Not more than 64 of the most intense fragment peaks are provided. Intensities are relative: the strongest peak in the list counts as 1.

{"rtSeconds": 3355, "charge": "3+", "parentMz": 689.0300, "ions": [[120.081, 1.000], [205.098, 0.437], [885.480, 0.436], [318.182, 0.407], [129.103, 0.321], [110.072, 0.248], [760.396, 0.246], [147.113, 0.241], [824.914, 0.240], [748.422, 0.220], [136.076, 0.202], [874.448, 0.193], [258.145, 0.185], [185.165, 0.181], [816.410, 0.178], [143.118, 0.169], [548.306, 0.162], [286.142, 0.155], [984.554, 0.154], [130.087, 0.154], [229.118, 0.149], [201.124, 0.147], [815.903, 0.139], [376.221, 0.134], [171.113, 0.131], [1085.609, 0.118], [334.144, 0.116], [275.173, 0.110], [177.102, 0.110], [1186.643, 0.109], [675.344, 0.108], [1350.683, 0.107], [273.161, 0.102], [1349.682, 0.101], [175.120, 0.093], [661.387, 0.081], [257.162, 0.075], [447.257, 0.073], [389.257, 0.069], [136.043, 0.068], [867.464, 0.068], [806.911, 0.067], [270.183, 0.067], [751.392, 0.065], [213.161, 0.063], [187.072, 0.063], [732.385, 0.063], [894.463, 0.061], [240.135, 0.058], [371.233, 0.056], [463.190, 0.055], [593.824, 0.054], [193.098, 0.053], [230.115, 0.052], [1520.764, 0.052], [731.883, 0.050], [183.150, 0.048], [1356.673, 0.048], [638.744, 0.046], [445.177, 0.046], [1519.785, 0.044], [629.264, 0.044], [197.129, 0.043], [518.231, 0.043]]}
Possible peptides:
1. FGIVEGLM[Dioxidation]TTVHSLTATQK: 0.45
2. FGIVEGLM[Dioxidation]TTVHSITATQK: 0.45
Mass alone cannot separate the I and L versions.
Observed mass: 2064.068 Da
Ions assigned for the leading candidate:
110.072,immonium H
120.081,immonium F
129.103,y1-H2O
130.087,y1-NH3
143.118,internal-GI-CO
147.113,y1
171.113,internal-GI
177.102,a2
185.165,internal-IV-CO
187.072,internal-EG
201.124,internal-TV
205.098,b2
213.161,internal-IV
229.118,internal-VE
230.115,internal-TQ
257.162,y2-H2O
258.145,y2-NH3
270.183,internal-GIV
275.173,y2
286.142,internal-VEG
318.182,b3
334.144,internal-GLM[Dioxidation]
376.221,y3
447.257,y4
463.190,internal-EGLM[Dioxidation]
548.306,y5
593.824,y11²⁺
661.387,y6
675.344,y12²⁺
731.883,y13²⁺
732.385,y13²⁺ M+1
748.422,y7
751.392,y14-H2O²⁺
760.396,y14²⁺
815.903,y15-H2O²⁺
816.410,y15-NH3²⁺
824.914,y15²⁺
867.464,y8-H2O
874.448,y16²⁺
885.480,y8
984.554,y9
1085.609,y10
1186.643,y11
1349.682,y12
1350.683,y12 M+1
1519.785,y14

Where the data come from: The digesting enzyme was trypsin. The experiment used HCD for fragmentation.